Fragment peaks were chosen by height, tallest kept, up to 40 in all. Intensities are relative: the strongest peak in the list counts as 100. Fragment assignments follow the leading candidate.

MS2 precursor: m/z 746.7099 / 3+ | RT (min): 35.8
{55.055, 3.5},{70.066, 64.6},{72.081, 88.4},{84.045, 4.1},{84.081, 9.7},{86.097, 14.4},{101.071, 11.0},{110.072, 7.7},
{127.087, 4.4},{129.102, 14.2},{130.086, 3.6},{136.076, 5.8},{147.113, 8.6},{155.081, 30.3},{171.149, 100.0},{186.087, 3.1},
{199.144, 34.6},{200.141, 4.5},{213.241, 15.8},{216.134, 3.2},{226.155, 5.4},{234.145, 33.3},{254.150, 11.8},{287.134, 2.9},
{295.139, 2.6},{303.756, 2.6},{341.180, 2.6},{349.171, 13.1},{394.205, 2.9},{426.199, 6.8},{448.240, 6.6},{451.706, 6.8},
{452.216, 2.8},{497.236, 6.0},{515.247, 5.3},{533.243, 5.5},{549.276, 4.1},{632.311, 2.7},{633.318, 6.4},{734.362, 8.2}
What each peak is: 147.113: y1; 234.145: y2; 349.171: y3; 448.240: y4; 633.318: y6; 734.362: y7; 199.144: b2; 632.311: b12++; 129.102: y1-H2O; 130.086: y1-NH3; 216.134: y2-H2O; 171.149: a2; 127.087: internal PG-CO; 155.081: internal PG; 186.087: internal GQ; 254.150: internal VPG; 287.134: internal QTG; 341.180: internal PGVS; 549.276: internal PGVSAH; 70.066: immonium P; 72.081: immonium V; 84.045: immonium Q-NH3; 84.081: immonium K-NH3; 86.097: immonium L/I; 101.071: immonium Q; 110.072: immonium H; 136.076: immonium Y
Top candidate: VVPGVSAHTHDYIQTGQVDSK
Estimated probability: 90%
Modifications: none
Theoretical neutral mass: 2237.1077 Da
Precursor mass error: +0.1 ppm
Share of listed intensity explained: 88%
Bonds covered: 8 of 20
Precursor neutral mass: 2237.108 Da
Residues the ladder does not order: P3-Y12, I13-Q14, G16-Q17

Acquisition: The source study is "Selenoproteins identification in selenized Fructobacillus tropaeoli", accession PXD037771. The sample under study is from Fructobacillus tropaeoli. Cell-free extract separated by SEC (Superdex 200) with ICP-MS detection of Se; main peak collected, reduced (DTT), alkylated (iodoacetamide), trypsin digested on filter; nanoLC C18 90 min gradient, Q Exactive HF MS/MS. Conditions of this sample: strain: CRL 2034; material: cell-free extract; medium: MRSf; time: 24 h growth; extract: size-exclusion chromatography selenium peak fraction, trypsin digest. The sample was digested using trypsin. How were the spectra acquired? On Q Exactive HF, using HCD.